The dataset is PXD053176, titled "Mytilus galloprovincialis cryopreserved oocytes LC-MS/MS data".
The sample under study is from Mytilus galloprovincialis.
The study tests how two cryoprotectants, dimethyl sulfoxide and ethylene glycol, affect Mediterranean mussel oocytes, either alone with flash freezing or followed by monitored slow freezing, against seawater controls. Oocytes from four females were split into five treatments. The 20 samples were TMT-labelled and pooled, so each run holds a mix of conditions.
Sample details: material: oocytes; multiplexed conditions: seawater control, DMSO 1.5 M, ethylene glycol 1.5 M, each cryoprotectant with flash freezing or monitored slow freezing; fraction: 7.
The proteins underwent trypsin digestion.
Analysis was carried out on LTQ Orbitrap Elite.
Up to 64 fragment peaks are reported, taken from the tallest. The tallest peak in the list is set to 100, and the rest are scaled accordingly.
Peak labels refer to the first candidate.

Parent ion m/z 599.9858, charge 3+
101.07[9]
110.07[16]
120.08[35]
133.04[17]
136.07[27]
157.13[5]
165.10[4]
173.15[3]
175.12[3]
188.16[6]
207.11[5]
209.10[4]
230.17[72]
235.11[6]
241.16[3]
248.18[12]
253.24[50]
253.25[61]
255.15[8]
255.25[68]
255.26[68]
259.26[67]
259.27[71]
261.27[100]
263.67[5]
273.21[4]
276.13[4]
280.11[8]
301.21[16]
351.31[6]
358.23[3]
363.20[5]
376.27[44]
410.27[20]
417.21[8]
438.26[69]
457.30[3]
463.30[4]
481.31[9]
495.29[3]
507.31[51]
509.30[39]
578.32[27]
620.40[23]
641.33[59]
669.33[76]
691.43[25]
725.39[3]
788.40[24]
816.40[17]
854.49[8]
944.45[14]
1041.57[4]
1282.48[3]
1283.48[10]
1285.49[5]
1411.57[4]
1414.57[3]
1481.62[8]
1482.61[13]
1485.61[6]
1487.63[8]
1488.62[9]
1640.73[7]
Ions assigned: 101.07 -> imm Q, 110.07 -> imm H, 120.08 -> imm F, 133.04 -> imm C(cam), 136.07 -> imm Y, 230.17 -> cleaved tag, 255.15 -> b3²⁺, 273.21 -> a1, 301.21 -> b1, 376.27 -> y1, 410.27 -> a2, 438.26 -> b2, 481.31 -> a3, 507.31 -> y2, 509.30 -> b3, 620.40 -> y3, 641.33 -> a4, 669.33 -> b4, 691.43 -> y4, 788.40 -> a5, 816.40 -> b5, 854.49 -> y5, 944.45 -> b6
What it could be:
- (tmt)-AHAC(cam)FQYAIMK(tmt) (high, 99%)
Mods: a TMT 6/10/11-plex tag on the N-terminus, carbamidomethylation on C4 and a TMT 6/10/11-plex tag on K11 | Formula: C76[13C]8H130N18[15N]2O19S2 | Error: -6.4 ppm | Observed mass: 1796.936 Da | Residues the ladder does not order: none